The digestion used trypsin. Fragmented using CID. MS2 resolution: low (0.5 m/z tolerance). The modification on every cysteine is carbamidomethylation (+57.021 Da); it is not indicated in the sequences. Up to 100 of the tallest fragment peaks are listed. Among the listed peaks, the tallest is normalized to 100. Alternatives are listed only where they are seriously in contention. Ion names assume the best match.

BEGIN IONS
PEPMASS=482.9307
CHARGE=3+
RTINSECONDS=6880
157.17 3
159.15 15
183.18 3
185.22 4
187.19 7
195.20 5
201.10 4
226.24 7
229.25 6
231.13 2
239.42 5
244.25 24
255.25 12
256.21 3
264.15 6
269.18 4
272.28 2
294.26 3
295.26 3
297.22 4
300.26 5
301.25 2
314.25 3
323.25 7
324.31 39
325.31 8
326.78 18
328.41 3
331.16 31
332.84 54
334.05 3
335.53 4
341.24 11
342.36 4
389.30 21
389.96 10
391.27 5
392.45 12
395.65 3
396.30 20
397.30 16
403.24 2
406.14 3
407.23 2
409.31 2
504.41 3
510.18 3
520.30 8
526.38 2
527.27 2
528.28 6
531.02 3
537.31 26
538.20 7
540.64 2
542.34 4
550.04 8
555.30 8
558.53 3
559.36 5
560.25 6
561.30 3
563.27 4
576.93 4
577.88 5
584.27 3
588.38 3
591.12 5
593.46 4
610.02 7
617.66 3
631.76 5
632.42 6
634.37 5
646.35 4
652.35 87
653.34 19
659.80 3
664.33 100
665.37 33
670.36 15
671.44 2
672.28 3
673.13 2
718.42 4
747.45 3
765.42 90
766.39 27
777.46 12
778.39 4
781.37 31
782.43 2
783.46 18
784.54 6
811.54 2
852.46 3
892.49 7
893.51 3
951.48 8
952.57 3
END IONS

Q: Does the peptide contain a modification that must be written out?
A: No.

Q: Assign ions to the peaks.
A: y2 244.25, y3 331.16, y5 664.33, y5^2 332.84, y6 777.46, y6^2 389.30, y7 892.49, b5 555.30, b6 670.36, b7 783.46, b7^2 392.45, y5-H2O 646.35, b5-H2O 537.31, b6-H2O 652.35, b6-H2O^2 326.78, b7-H2O 765.42, b8-H2O 951.48, b9-H2O^2 550.04, imm(W) 159.15, b5-H2O+i 538.20, b6-H2O+i 653.34, y5+i 665.37, b6+i 671.44, b7-H2O+i 766.39, y6+i 778.39, b7+i 784.54, y7+i 893.51, b8-H2O+i 952.57

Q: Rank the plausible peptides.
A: EGRVIDLWFSPK
Match probability: 0.99
Could also be: none

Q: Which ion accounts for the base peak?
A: The ion y5 accounts for m/z 664.33: the last 5 residues (WFSPK), charge 1+.

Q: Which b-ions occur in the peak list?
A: b5, b6 and b7.